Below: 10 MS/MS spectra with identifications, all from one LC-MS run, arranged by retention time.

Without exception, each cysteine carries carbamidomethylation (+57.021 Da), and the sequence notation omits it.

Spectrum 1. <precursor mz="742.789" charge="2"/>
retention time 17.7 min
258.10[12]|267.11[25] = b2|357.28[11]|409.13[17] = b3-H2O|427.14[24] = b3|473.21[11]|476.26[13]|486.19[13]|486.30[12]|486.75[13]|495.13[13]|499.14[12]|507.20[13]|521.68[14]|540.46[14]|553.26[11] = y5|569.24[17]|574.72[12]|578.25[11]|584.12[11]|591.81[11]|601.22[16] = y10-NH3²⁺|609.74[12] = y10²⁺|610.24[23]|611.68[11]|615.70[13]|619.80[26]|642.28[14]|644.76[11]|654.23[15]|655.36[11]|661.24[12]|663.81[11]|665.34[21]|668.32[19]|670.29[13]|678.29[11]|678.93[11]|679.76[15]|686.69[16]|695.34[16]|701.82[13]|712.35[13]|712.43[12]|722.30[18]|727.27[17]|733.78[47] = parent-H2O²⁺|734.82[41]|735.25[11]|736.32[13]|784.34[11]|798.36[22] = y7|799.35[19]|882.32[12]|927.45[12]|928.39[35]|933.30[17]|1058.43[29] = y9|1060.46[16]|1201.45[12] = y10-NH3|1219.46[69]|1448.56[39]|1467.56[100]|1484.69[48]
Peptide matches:
1. EHCMEMNYGASR, probability 0.90
Explained intensity: 18%

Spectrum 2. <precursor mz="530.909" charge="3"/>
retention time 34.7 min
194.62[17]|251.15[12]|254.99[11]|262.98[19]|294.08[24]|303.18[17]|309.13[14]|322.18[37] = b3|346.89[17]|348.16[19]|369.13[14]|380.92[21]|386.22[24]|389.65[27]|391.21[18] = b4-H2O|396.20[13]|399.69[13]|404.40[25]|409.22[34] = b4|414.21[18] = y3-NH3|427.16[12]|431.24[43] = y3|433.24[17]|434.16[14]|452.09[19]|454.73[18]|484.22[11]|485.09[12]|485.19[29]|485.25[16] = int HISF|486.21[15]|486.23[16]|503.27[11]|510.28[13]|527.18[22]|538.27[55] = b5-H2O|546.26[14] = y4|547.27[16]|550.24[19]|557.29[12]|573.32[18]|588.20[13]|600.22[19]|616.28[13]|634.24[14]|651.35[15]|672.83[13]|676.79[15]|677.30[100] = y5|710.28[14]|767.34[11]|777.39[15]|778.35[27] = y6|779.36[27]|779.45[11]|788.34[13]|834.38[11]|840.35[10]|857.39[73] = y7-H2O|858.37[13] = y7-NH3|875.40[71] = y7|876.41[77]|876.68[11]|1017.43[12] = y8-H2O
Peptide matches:
1. AHISFCPTMDQQR, probability 0.99
Explained intensity: 38%

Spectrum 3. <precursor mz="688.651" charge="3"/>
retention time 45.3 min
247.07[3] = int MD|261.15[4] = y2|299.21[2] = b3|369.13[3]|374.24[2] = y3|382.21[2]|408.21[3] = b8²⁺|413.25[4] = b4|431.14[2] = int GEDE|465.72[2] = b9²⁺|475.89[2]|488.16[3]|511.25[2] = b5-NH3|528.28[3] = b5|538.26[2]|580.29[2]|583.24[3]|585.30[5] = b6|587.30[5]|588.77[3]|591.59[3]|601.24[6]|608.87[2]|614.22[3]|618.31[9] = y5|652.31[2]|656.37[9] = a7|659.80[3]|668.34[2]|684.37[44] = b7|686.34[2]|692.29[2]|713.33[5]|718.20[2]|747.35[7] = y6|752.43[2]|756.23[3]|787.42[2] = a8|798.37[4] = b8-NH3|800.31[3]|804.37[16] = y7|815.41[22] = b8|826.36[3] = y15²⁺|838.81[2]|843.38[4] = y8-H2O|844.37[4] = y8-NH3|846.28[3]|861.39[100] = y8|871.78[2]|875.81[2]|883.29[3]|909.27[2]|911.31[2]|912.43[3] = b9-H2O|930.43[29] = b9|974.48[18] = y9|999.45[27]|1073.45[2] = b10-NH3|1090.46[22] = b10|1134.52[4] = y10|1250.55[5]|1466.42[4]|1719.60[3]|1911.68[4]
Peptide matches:
1. KAVNDGVMDCLGGEDEINK, probability 0.99
Explained intensity: 73%; Protein match: LOW QUALITY PROTEIN: complement factor I (cfi, A0ABM3EF61); Location: 365-383

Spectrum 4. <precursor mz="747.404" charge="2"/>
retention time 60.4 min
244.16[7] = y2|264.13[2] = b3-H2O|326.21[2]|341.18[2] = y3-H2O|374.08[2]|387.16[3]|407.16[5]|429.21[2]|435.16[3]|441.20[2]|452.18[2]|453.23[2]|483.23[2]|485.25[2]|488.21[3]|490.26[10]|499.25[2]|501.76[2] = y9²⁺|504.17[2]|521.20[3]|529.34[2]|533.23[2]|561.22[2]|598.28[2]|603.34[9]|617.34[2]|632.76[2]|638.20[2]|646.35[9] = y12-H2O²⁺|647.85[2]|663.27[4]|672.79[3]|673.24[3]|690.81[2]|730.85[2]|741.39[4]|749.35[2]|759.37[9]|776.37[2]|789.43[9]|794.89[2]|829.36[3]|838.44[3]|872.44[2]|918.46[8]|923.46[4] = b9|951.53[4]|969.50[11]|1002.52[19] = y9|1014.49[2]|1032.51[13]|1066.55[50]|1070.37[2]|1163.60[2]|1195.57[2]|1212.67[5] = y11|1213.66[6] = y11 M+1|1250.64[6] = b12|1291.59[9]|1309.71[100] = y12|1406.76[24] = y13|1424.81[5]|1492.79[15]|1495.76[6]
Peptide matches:
1. SPPPLPNGYVLDPK, probability 0.90
Explained intensity: 42%
Probable co-eluting peptide: VSNYNEWIESVR, charge 2, m/z 748.36; its peaks: 490.26 y4, 603.34 y5, 789.43 y6, 918.46 y7, 1032.51 y8, 1195.57 y9

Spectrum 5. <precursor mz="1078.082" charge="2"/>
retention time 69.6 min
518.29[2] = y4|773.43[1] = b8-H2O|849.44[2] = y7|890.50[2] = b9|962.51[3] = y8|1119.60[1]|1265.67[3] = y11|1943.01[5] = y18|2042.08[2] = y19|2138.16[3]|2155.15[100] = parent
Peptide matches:
1. IVTGTGYVVFGVITTENEKK, probability 0.90
Explained intensity: 97%; Protein match: Complement C3 (LOC106595495, A0A1S3QRL5); Location: 278-297

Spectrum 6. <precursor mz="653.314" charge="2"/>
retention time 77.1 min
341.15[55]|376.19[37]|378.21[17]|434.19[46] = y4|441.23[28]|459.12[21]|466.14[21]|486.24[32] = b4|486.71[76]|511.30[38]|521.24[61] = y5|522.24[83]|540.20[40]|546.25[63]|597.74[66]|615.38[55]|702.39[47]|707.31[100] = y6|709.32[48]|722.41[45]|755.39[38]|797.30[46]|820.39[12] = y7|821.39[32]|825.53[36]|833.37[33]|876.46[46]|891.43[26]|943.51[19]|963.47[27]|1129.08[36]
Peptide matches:
1. EGLWLWSDGSR, probability 0.90
Explained intensity: 19%

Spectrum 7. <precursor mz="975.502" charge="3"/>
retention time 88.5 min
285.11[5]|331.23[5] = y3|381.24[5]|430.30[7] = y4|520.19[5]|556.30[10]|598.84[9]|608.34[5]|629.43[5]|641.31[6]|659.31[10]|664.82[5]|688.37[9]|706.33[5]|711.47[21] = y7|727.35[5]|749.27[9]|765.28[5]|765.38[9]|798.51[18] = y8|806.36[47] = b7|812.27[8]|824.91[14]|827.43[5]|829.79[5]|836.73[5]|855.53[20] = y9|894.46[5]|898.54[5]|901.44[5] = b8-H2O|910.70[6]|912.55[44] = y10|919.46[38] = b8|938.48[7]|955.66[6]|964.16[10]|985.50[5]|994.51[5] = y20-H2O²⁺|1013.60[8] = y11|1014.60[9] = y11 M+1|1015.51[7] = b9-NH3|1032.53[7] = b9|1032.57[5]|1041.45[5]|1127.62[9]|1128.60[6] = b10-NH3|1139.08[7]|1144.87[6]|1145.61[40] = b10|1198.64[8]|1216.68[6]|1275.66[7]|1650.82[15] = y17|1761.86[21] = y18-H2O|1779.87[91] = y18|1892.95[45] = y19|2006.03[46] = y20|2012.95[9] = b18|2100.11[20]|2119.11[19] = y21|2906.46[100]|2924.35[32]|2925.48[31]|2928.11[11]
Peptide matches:
1. FSETQNVILIETDGYSNTGGSPLAVLAK, probability 0.90
Explained intensity: 55%

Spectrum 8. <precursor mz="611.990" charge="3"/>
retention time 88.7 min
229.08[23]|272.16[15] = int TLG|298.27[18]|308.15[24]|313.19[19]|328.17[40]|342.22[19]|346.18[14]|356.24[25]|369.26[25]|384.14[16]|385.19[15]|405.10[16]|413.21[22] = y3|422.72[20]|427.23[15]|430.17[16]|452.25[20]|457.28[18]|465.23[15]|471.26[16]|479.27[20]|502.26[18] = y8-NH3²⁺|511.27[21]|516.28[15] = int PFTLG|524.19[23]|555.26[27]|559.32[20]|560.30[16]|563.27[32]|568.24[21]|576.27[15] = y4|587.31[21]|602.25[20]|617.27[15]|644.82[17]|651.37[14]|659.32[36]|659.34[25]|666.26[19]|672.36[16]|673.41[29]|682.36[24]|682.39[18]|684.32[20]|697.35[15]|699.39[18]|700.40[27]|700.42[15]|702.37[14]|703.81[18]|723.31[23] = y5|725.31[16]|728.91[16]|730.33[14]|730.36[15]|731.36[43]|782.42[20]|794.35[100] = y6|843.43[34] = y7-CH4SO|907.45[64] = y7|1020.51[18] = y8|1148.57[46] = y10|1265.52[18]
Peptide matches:
1. LNPFTLGALIAM[Oxidation]YEHK, probability 0.90
Explained intensity: 26%

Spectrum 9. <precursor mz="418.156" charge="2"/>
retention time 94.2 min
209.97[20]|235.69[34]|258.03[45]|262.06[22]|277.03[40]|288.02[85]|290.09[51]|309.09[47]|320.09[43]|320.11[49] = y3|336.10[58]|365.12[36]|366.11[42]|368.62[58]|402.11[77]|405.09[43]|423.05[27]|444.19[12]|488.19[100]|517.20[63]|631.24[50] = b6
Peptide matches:
1. DNQTGDGE, probability 0.90
Explained intensity: 10%

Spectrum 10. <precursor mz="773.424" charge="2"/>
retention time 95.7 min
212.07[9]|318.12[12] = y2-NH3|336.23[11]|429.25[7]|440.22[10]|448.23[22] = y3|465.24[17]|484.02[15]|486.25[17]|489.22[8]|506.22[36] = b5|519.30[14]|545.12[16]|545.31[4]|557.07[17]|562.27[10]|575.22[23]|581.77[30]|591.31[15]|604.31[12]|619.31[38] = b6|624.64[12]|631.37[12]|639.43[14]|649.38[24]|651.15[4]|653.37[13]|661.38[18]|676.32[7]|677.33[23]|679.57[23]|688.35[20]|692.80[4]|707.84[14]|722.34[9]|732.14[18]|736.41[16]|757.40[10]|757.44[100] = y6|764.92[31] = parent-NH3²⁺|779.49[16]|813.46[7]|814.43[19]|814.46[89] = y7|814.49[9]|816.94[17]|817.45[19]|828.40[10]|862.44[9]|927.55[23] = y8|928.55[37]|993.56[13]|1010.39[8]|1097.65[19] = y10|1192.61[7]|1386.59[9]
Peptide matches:
1. DVFSGLLGPLVICR, probability 0.90
Explained intensity: 36%; Protein match: ferroxidase (LOC106563910, A0ABM3CI39); Location: 889-902

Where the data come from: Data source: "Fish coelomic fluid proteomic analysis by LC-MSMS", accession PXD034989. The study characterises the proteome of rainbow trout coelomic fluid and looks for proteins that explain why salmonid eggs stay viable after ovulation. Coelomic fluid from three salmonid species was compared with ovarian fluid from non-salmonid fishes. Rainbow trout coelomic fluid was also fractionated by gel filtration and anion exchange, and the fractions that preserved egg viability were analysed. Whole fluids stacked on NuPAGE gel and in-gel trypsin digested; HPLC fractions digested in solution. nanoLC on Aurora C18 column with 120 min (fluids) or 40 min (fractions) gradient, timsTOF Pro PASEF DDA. Enzymatic digestion was performed using trypsin. Acquisition instrument: timsTOF Pro.